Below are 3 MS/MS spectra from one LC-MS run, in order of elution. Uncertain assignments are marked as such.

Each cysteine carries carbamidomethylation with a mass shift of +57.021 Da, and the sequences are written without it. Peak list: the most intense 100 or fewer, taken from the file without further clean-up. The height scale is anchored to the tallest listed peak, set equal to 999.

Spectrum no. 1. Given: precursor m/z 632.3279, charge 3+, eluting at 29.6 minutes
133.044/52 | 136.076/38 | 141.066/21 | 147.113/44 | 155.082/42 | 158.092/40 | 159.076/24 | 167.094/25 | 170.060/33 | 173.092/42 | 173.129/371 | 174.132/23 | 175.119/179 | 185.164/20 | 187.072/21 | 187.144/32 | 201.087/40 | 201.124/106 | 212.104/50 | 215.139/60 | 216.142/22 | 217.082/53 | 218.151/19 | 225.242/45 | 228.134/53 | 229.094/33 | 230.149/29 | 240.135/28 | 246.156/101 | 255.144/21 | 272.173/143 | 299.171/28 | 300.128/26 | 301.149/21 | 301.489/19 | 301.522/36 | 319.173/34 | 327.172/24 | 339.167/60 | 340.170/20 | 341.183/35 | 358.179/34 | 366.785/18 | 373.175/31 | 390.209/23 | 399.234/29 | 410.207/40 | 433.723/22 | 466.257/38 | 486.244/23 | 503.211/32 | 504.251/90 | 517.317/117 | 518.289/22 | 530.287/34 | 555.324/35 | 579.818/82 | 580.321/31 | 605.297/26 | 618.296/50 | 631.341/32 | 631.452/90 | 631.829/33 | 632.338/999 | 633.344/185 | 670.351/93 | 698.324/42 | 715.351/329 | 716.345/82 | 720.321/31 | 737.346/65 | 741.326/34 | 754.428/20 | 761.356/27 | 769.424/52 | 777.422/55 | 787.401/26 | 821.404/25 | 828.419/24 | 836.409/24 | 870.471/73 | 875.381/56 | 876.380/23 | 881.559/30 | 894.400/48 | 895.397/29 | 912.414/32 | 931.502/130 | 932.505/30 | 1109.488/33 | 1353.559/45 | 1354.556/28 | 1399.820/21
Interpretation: not identified
A peptide near this m/z would explain some peaks: TVLTKDESFCPNNASGR, charge 3, m/z 632.64; its peaks: 175.119 y1, 201.124 b2, 319.173 y3, 390.209 y4, 504.251 y5, 618.296 y6, 715.351 y7, 875.381 y8

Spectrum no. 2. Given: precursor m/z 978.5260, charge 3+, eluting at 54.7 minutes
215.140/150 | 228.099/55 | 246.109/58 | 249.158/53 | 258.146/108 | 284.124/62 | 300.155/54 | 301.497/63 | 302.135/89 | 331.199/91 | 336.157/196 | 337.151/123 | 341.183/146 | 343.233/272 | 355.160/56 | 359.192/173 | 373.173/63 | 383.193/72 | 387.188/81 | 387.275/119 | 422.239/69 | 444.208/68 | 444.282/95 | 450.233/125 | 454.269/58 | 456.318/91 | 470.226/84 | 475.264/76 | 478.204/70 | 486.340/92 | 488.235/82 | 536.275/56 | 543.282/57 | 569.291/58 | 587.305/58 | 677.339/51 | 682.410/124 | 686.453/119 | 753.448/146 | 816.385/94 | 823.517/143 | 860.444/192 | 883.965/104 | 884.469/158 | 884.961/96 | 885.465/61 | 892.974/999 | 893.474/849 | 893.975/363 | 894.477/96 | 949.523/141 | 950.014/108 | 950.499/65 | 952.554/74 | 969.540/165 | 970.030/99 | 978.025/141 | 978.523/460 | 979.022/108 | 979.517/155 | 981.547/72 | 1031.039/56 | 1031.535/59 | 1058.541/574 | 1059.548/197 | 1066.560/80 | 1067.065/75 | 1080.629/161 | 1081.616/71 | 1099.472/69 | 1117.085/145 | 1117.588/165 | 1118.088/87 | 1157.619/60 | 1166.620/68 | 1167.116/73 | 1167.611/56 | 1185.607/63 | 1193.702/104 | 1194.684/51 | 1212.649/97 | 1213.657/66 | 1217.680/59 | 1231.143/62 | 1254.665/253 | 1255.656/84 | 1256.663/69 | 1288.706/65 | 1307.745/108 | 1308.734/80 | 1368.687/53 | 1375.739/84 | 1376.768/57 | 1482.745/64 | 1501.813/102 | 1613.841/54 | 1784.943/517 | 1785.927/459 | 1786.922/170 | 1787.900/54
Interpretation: no peptide assigned
A peptide near this m/z would explain some peaks: SDVATDNPVPTPPFWGTR, charge 2, m/z 978.98; its peaks: 302.135 b3, 373.173 b4, 860.444 y7, 1058.541 y9, 1254.665 y11

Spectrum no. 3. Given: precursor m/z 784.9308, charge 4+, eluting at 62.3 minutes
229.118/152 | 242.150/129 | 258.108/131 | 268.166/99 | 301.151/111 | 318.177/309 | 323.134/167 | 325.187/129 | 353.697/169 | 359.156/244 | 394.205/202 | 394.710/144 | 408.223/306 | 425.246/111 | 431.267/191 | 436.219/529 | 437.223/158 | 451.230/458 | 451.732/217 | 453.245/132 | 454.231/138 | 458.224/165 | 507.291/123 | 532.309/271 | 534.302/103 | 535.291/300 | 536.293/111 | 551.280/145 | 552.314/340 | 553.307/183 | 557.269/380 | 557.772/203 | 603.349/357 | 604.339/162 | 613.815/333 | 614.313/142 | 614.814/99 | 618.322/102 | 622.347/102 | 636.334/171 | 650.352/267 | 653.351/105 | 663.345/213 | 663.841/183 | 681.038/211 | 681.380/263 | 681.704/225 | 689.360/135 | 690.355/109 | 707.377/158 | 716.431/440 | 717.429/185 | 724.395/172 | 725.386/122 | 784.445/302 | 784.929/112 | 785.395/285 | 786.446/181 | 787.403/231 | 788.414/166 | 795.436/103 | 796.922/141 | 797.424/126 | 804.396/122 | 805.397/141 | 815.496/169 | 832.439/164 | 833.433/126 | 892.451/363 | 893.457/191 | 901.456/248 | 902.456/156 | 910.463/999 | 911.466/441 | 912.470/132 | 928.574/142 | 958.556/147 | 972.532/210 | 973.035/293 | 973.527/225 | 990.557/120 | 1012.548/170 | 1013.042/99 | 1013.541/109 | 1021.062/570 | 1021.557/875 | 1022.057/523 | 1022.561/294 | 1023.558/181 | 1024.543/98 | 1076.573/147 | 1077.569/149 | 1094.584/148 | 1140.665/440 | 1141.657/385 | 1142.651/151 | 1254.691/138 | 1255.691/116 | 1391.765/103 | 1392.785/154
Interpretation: none found

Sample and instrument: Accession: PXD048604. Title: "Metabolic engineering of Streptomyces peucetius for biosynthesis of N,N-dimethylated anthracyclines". Material from Streptomyces peucetius subsp. caesius was analysed. Protein digestion was performed with trypsin. Spectra were acquired by HCD fragmentation; the instrument was Q Exactive HF.